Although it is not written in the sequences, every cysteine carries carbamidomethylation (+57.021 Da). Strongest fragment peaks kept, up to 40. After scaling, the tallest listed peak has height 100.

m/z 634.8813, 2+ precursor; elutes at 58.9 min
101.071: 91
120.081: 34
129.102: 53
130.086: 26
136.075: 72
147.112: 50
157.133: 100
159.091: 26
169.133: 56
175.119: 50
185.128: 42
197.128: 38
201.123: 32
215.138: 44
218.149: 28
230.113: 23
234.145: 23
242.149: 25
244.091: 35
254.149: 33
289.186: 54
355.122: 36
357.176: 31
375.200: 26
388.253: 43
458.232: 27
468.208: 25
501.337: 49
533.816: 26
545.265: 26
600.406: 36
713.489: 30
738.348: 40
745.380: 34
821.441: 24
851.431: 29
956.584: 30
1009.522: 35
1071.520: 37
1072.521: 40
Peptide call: ALQDQLVLVAAK
Est. probability: 99%
Next best: none
Modifications: none | Calculated monoisotopic mass: 1267.7500 Da | Explained intensity: 46% | Backbone bonds with an ion: 8 of 11 | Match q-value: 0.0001 | Protein match: Angiotensinogen (AGT, P01019) | Position in protein: 74-85 | Order taken from the database: A1-L2, Q3-Q5
Annotation: 101.071 (imm Q), 129.102 (y1-H2O), 130.086 (y1-NH3), 147.112 (y1), 157.133 (a2), 185.128 (b2), 201.123 (y2-NH3), 218.149 (y2), 242.149 (VAA internal), 289.186 (y3), 357.176 (LQD internal), 388.253 (y4), 501.337 (y5), 533.816 (y10-H2O++), 600.406 (y6), 713.489 (y7)

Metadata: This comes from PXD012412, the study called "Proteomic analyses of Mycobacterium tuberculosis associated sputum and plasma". The study's record names Mycobacterium tuberculosis and Homo sapiens. The sample: material: blood plasma; extract: FASP tryptic digest. Enzymatic digestion was performed using trypsin. Fragmentation by HCD; spectra measured on Q Exactive.